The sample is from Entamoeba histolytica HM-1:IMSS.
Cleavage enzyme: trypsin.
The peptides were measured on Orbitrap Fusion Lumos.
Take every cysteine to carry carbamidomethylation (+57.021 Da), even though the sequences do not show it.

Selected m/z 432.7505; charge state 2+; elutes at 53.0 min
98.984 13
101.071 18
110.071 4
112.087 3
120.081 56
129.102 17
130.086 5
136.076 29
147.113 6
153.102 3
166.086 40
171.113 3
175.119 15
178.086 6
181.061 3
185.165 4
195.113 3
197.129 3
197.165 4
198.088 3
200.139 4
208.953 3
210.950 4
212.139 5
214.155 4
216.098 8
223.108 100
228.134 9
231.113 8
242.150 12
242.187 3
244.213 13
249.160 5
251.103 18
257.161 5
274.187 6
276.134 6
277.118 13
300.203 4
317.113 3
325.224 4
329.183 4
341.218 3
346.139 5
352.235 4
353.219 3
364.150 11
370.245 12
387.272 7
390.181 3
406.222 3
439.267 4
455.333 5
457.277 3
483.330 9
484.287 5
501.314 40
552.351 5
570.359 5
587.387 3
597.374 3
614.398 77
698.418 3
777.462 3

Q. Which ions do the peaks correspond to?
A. 223.11 a(2), 614.40 y(5), 501.31 y(4), 136.08 immonium Y, 251.10 b(2), 175.12 y(1), 370.25 y(3)-NH3, 228.13 int. LN, 387.27 y(3), 274.19 y(2), 257.16 y(2)-NH3, 484.29 y(4)-NH3, 200.14 int. LN-CO, 597.37 y(5)-NH3, 341.22 int. LNI, 112.09 immonium R-NH3, 777.46 y(6)

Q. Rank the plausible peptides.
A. SYLNIVR (99%)